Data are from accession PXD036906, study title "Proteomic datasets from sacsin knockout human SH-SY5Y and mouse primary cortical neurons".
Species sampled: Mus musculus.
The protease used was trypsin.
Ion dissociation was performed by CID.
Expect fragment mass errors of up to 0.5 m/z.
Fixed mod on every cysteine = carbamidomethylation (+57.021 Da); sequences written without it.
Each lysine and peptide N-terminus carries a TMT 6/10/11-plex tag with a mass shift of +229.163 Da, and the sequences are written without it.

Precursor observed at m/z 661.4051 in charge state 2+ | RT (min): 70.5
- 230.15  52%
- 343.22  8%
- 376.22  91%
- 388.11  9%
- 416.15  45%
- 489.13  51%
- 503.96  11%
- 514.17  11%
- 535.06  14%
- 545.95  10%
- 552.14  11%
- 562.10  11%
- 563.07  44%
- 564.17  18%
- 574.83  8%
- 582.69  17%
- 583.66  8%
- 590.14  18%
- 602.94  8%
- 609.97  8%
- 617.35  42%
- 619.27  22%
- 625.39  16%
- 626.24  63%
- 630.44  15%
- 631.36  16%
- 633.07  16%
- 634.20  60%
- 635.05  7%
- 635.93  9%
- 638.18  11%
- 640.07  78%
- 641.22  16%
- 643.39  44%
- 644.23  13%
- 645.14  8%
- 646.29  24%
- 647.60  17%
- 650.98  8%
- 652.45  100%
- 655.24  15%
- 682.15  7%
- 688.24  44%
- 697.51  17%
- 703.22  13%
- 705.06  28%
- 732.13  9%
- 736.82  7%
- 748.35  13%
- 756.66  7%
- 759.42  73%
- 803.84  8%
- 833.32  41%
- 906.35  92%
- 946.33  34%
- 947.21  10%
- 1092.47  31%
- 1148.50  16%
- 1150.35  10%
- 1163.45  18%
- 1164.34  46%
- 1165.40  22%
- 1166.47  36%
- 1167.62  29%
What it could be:
  WFAAQLK, very high
PTMs: only the fixed ones; Share of listed intensity explained: 48%; Bond coverage: 6 of 6; Source protein: Kelch domain-containing protein 4 (Klhdc4, Q921I2); Species: Mus musculus; Neutral mass: 1320.796 Da; Order not fixed by the main ion series: none
Ions assigned:
mz,ion
652.45,p-H2O^2
906.35,y6
376.22,y1
759.42,y5
634.20,b3
489.13,y2
416.15,b1
563.07,b2
688.24,y4
617.35,y3
833.32,b5
946.33,b6
705.06,b4
564.17,b2 iso1
535.06,a2
947.21,b6 iso1
388.11,a1
635.05,b3 iso1